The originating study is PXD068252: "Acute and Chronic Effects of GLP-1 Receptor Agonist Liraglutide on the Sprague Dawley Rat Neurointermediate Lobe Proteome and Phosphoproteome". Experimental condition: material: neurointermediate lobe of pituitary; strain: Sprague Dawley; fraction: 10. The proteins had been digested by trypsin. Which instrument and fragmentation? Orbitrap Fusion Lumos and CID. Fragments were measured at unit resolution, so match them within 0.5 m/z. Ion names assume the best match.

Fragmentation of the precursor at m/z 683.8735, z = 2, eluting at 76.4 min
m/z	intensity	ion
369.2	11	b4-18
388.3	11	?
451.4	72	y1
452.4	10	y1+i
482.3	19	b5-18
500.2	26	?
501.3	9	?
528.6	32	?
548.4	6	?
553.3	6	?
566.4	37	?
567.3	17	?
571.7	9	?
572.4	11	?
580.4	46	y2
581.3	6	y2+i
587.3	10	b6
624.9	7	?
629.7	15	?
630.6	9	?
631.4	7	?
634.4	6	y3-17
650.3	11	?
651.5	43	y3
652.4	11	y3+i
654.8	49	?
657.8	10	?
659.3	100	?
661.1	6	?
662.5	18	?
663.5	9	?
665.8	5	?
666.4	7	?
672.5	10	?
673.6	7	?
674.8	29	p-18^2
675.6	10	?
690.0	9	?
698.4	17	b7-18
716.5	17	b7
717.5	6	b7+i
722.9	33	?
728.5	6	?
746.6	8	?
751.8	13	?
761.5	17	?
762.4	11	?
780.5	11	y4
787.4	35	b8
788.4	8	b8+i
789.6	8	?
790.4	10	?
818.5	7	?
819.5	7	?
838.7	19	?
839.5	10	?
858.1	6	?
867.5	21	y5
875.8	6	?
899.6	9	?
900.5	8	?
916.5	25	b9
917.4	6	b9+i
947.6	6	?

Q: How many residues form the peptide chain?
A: Peptide length = 10 residues.

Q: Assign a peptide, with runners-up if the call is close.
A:
1. (ac)-ASVSLSEAEK(tmtpro) [0.99]

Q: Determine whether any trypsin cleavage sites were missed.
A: No missed cleavages.